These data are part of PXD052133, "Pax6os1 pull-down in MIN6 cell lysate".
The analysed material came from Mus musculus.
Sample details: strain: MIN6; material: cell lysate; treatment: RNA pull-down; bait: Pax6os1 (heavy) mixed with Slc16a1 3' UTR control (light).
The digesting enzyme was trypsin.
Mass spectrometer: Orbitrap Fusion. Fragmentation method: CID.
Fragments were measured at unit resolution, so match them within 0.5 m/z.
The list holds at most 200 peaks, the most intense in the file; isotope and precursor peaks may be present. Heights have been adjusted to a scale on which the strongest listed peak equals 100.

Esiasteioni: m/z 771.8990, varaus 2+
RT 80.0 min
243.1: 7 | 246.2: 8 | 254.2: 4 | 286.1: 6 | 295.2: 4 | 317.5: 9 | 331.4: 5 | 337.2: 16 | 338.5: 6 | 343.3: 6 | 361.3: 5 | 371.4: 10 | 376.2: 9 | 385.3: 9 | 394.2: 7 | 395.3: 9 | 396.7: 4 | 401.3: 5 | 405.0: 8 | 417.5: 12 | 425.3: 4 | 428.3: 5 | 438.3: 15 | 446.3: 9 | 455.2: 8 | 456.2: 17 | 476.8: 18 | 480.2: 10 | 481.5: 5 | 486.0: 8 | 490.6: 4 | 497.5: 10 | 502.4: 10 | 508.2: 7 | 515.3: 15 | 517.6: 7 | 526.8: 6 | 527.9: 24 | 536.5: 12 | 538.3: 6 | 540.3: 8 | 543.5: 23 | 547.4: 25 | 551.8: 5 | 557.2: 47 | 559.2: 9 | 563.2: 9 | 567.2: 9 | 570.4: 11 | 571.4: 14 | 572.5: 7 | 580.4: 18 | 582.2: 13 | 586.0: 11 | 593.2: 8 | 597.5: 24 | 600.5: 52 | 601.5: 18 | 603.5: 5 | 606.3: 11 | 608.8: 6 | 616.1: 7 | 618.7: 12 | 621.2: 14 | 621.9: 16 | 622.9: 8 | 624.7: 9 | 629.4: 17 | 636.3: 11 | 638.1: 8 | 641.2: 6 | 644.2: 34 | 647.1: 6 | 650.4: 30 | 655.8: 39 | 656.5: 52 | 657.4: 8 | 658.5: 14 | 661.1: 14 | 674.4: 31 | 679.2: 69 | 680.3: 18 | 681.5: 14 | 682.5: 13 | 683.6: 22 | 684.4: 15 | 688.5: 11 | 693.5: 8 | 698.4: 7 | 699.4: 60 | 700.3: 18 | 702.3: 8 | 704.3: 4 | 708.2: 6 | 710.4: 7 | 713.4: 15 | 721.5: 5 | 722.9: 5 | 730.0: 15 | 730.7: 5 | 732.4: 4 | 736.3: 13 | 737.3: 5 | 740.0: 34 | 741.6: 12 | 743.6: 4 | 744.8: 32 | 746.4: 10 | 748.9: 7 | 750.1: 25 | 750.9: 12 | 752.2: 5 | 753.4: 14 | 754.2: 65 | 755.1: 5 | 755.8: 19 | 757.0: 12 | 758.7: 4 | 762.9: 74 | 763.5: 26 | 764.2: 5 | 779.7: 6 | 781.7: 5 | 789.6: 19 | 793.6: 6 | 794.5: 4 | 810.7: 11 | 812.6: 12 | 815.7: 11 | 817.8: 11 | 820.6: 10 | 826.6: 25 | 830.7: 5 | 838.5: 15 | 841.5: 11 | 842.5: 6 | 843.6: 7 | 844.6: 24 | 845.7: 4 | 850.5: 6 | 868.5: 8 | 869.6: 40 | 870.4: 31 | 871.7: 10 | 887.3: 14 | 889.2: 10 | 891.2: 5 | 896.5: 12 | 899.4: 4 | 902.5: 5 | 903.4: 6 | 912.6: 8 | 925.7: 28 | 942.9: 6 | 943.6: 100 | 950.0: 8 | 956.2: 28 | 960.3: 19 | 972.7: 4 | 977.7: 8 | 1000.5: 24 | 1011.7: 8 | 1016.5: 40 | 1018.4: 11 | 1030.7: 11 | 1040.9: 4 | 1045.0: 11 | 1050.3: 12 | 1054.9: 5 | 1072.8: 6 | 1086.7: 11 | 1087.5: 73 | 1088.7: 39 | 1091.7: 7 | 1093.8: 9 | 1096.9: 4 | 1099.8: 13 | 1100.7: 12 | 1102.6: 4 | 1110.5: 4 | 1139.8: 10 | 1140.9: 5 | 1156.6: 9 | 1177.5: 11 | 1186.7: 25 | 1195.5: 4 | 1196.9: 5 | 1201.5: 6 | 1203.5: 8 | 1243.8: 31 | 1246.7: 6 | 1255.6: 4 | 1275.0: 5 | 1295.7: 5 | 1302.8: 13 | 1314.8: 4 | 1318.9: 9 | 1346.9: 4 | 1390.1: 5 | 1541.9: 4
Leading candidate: ADIGVAM[+15.9949]GIVGSDVSK[+8.0142]
Chance of being right: 99%
PTMs: oxidation on M7 and a heavy SILAC label on K16 | Formula: C58[13C]6H111N15[15N]2O24S | Monoisotopic mass: 1541.7851 Da | Precursor mass error: -1.0 ppm | Backbone bonds with an ion: 10 of 15 | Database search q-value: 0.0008 | Protein: Sodium/potassium-transporting ATPase subunit alpha-1 (Atp1a1, Q8VDN2) | Position in protein: 728-743 | Taxon: Mus musculus | Residues the ladder does not order: A1-D2, S12-K16
Peak assignments:
* 600.5 = y(6)
* 699.4 = y(7)
* 812.6 = y(8)
* 869.6 = y(9)
* 1016.5 = y(10)
* 1087.5 = y(11)
* 1186.7 = y(12)
* 1243.8 = y(13)
* 679.2 = y(14)++
* 674.4 = b(7)
* 844.6 = b(9)
* 943.6 = b(10)
* 1000.5 = b(11)
* 656.5 = b(7)-H2O
* 713.4 = b(8)-H2O
* 428.3 = a(5)
* 438.3 = b(5)-H2O or y(4)-H2O
* 456.2 = y(4) or b(5)
* 762.9 = prec-H2O++
* 601.5 = y(6) 13C
* 657.4 = b(7)-H2O 13C
* 700.3 = y(7) 13C
* 845.7 = b(9) 13C
* 1088.7 = y(11) 13C